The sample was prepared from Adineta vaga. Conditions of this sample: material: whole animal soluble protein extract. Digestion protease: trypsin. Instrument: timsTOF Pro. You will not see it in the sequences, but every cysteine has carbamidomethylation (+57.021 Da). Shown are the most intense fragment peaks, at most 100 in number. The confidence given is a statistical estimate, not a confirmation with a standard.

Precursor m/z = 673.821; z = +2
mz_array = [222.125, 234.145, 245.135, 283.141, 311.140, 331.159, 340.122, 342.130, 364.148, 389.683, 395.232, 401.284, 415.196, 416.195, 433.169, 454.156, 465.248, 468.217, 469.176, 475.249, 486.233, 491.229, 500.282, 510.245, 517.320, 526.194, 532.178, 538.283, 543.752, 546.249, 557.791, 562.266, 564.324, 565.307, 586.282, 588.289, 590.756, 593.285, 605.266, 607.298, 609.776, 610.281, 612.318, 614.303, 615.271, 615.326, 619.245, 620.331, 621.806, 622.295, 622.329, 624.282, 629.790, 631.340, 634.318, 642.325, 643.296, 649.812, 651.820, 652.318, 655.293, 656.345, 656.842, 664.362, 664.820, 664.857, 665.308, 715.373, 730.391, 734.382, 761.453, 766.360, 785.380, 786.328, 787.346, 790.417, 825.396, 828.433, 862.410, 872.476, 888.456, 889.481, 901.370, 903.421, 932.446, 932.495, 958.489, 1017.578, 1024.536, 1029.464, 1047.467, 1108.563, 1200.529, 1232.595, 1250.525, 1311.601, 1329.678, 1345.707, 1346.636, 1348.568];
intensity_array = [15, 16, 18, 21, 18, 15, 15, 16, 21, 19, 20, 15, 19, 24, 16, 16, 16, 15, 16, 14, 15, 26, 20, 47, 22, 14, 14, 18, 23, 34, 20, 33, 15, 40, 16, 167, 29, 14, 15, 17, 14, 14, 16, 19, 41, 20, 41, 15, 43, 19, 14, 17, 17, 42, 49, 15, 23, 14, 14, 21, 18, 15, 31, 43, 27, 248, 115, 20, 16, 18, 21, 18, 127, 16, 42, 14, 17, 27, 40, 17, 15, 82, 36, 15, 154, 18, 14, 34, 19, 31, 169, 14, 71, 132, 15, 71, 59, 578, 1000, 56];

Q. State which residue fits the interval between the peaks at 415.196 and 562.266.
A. Peak-to-peak difference 147.070; matches phenylalanine (F), residue mass 147.068.

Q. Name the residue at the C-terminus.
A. K, lysine.

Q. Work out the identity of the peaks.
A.
m/z 486.233: y(4)
m/z 615.271: y(5) +E
m/z 785.380: y(7) +IG
m/z 932.446: y(8) +F
m/z 1047.467: y(9) +D
m/z 588.289: y(10)²⁺ +K
m/z 1232.595: y(11) +G
m/z 415.196: b(4)
m/z 562.266: b(5) +F
m/z 1200.529: b(11)
m/z 331.159: y(3)-H2O
m/z 468.217: y(4)-H2O
m/z 1029.464: y(9)-H2O
m/z 283.141: b(3)-NH3
m/z 491.229: b(9)-NH3²⁺
m/z 664.820: parent-H2O²⁺
m/z 665.308: parent-NH3²⁺
m/z 1346.636: parent

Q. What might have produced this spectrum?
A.
1. NGKDFIGEHSDK (confidence 99%)